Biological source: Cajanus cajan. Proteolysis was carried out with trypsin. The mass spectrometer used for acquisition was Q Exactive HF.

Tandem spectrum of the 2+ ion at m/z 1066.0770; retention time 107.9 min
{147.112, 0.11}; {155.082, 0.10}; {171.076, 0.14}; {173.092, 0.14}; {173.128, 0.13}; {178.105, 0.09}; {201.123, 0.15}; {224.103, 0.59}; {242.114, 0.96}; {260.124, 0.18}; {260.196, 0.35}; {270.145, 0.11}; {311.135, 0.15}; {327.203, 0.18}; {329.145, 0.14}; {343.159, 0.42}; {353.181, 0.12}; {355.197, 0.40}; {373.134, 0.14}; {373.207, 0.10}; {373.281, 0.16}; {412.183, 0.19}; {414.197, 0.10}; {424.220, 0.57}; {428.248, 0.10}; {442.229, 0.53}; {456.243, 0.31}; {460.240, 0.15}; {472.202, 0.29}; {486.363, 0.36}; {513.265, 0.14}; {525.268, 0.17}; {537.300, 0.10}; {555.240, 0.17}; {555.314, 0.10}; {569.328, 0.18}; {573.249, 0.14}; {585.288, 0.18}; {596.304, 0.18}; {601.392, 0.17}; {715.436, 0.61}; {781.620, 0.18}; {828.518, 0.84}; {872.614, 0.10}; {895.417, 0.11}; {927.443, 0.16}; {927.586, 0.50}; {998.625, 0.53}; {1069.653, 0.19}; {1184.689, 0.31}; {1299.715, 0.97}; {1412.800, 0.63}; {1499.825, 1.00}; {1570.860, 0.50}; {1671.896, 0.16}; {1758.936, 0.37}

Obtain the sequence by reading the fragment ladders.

The precursor, m/z 1066.0770 with charge state 2+, has neutral mass 2130.139 Da.

y ions, from the C-terminus, starting at water plus a proton (19.018):
y1 147.112: +128.094 = K
y2 260.196: +113.084 = L/I
y3 373.281: +113.085 = L/I
y4 486.363: +113.082 = L/I
y5 601.392: +115.029 = D
y6 715.436: +114.044 = N
y7 828.518: +113.082 = L/I
y8 927.586: +99.068 = V
y9 998.625: +71.039 = A
y10 1069.653: +71.028 = A
y11 1184.689: +115.036 = D
y12 1299.715: +115.026 = D
y13 1412.800: +113.085 = L/I
y14 1499.825: +87.025 = S
y15 1570.860: +71.035 = A
y16 1671.896: +101.036 = T
y17 1758.936: +87.040 = S
Difference between MH+ and the last y ion: 372.21 = unidentified residues

Starting from a proton (1.007), the b series reads from the N-terminus:
b2 173.092: +172.085 = a gap (could be A + T, in either order)
b3 260.124: +87.032 = S
b4 373.207: +113.083 = L/I
b5 460.240: +87.033 = S

The steps fix {172.085}SLSTASLDDAAVLNDLLLK, where a mass stands for residues that they leave open. L stands for leucine or isoleucine, which have the same mass.

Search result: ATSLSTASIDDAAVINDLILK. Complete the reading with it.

The gap of 172.085 is AT, calculated 172.085.
Calculated mass 2130.142 Da; observed 2130.139 Da.

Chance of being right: 0.99
Peak annotations:
147.11,y1
260.20,y2
373.28,y3
486.36,y4
601.39,y5
715.44,y6
828.52,y7
927.59,y8
998.63,y9
1069.65,y10
1184.69,y11
1299.72,y12
1412.80,y13
1499.83,y14
1570.86,y15
1671.90,y16
1758.94,y17
173.09,b2
260.12,b3
373.21,b4
460.24,b5
155.08,b2-H2O
242.11,b3-H2O
355.20,b4-H2O
442.23,b5-H2O
173.13,internal SL-CO
201.12,internal SL
327.20,internal VIN
343.16,internal IND
373.13,internal DDAA
456.24,internal INDL